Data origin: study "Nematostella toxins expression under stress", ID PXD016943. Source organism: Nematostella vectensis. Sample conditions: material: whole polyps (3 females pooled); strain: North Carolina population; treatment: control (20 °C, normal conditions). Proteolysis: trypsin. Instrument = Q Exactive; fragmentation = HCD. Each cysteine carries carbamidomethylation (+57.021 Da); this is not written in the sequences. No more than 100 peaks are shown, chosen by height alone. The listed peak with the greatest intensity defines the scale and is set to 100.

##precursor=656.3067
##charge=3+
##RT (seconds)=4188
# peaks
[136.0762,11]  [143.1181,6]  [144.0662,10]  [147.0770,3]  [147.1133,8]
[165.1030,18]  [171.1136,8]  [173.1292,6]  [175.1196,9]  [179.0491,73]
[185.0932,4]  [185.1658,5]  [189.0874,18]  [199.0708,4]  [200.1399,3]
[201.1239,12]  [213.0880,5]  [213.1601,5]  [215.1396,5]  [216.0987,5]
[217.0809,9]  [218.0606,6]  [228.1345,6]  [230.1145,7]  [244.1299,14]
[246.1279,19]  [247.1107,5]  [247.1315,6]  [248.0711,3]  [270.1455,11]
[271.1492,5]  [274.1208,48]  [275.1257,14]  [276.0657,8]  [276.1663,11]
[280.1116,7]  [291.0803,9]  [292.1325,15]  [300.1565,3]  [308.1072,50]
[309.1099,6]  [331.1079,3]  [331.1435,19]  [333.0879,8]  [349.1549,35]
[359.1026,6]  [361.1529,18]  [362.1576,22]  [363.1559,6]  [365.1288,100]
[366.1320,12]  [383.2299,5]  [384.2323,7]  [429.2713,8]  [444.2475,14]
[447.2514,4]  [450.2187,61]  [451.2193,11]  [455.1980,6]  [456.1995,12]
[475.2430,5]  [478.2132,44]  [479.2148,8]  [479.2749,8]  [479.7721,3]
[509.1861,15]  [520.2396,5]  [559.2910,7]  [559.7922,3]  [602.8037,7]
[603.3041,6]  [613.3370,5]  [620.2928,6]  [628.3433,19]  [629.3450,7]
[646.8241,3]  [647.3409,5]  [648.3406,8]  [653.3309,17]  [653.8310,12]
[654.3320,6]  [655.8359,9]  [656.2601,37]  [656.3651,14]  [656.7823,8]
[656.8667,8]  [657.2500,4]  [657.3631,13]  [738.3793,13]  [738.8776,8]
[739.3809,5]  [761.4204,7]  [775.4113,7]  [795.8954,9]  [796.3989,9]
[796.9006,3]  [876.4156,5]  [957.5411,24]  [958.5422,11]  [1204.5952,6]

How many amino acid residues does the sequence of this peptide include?
Length: 17 residues.

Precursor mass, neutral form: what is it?
Evaluating 3 × (m/z − 1.00728) gives 1965.898 Da.

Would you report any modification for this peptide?
No, none.

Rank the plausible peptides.
DTCDGLTSCPVIKDETR, 99%

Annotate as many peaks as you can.
y1 at 175.1196, y2 at 276.1663, y4 at 520.2396, y5 at 648.3406, y6 at 761.4204, y8 at 957.5411, y8^2 at 479.2749, y9^2 at 559.2910, y10 at 1204.5952, y10^2 at 602.8037, y11^2 at 653.3309, y13^2 at 738.3793, y14^2 at 795.8954, b2 at 217.0809, b2-H2O at 199.0708, b3-H2O at 359.1026, a2 at 189.0874, y8^2+i at 479.7721, y9^2+i at 559.7922, y10^2+i at 603.3041, y11^2+i at 653.8310, y11^2+2i at 654.3320, y13^2+i at 738.8776, y13^2+2i at 739.3809, y14^2+i at 796.3989, y14^2+2i at 796.9006, y8+i at 958.5422

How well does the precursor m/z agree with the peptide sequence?
Calc. m/z 656.2997, error +10.7 ppm.